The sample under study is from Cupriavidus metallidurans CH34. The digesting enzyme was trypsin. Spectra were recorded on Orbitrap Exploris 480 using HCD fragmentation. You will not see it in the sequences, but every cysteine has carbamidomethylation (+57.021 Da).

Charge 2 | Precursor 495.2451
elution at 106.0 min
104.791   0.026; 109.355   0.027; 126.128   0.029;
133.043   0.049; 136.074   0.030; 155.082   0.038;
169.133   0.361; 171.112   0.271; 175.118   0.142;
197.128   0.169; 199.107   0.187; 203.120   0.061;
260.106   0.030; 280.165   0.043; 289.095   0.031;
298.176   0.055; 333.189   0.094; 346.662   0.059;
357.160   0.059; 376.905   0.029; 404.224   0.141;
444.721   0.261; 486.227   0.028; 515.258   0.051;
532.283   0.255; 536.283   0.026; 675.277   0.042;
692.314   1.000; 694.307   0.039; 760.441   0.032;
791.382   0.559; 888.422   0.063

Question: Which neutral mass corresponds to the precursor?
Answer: 988.476 Da, from (m/z − 1.00728) × 2.

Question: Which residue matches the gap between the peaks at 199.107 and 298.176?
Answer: Observed difference: 99.069. Matching residue: valine (V). Residue mass: 99.068.

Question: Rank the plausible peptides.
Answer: TPVCQASAR
Assignment confidence: confident, 99%

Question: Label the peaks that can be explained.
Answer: y6 at 692.31 | y7 at 791.38 | int. PV-CO at 169.13 | a2 at 171.11 | y8 2+ at 444.72 | y5 at 532.28 | b2 at 199.11 | int. PV at 197.13 | y1 at 175.12 | y4 at 404.22 | y3 at 333.19 | int. PVC at 357.16 | y6 2+ at 346.66 | b3 at 298.18 | y5-NH3 at 515.26 | imm. C(cam) at 133.04 | b3-H2O at 280.17 | int. CQ at 289.10 | int. VC at 260.11